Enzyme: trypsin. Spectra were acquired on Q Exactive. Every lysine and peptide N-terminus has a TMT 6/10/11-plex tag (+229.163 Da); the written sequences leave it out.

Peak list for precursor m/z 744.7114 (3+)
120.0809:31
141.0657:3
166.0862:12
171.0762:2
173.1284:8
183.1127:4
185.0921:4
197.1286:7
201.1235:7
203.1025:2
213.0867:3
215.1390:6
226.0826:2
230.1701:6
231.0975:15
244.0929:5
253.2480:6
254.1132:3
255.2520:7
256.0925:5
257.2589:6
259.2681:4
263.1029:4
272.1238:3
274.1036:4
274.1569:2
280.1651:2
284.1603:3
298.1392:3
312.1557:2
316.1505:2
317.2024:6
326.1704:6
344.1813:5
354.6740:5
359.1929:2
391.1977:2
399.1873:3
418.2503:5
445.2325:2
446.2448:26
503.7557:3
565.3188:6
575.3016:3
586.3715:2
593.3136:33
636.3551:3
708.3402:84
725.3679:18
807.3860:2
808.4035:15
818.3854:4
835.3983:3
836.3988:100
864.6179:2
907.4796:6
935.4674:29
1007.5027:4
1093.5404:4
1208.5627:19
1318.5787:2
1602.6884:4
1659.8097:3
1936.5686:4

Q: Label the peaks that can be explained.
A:
836.3988  b5
708.3402  b4
593.3136  b3
120.0809  imm(F)
935.4674  b6
446.2448  b2
1208.5627  b9
808.4035  a5
231.0975  int(TE)
166.0862  y1
173.1284  int(SL-CO)
197.1286  int(IT-H2O)
201.1235  int(SL)
215.1390  int(IT)
565.3188  a3
326.1704  int(ITE-H2O)
230.1701  tag ion
317.2024  b1
344.1813  int(ITE)
244.0929  int(DQ)
256.0925  int(ASD-H2O)
418.2503  a2
263.1029  int(FD)
185.0921  int(TT-H2O)
274.1036  int(ASD)
818.3854  b5-H2O
1093.5404  b8
183.1127  int(SL-H2O)
213.0867  int(TE-H2O)
575.3016  b3-H2O
298.1392  int(SDI-H2O)
203.1025  int(TT)
316.1505  int(SDI)
445.2325  int(TELT)

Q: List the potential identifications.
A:
1. SEFDQVASDITELTTSLF	0.99

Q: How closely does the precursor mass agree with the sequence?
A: The m/z should be 744.7089 in theory, so the error is +3.4 ppm.

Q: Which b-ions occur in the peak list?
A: b1, b2, b3, b4, b5, b6, b8 and b9.

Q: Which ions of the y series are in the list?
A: y1.